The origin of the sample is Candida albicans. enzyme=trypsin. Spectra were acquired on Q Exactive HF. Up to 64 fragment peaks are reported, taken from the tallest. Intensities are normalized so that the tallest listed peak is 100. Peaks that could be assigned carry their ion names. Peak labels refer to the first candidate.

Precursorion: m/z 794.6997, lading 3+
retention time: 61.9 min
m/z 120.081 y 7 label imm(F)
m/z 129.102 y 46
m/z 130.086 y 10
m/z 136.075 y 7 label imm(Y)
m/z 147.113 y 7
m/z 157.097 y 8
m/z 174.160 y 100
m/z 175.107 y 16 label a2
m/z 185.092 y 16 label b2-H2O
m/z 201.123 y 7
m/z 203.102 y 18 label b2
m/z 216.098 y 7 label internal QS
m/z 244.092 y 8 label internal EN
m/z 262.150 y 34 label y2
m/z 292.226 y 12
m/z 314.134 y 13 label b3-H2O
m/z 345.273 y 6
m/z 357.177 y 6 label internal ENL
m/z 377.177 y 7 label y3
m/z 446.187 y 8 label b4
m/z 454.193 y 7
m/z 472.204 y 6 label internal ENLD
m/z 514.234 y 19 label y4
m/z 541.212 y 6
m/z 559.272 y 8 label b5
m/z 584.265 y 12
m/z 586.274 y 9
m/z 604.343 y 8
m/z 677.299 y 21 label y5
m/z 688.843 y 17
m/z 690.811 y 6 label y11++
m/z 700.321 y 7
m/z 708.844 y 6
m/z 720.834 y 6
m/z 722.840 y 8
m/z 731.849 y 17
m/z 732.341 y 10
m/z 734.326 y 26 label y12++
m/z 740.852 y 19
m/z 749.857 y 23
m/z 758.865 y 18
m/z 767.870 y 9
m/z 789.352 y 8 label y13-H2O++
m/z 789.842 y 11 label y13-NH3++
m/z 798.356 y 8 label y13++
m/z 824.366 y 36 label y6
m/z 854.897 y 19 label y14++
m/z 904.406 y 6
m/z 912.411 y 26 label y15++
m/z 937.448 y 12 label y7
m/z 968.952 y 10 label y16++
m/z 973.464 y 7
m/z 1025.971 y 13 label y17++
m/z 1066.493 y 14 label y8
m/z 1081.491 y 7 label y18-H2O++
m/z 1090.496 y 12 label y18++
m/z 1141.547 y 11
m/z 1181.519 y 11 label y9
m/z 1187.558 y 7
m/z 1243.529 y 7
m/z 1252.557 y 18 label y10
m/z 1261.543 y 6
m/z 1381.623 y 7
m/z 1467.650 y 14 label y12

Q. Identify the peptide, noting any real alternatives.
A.
1) TTENLDLQSQADEIFYHDSR (0.99)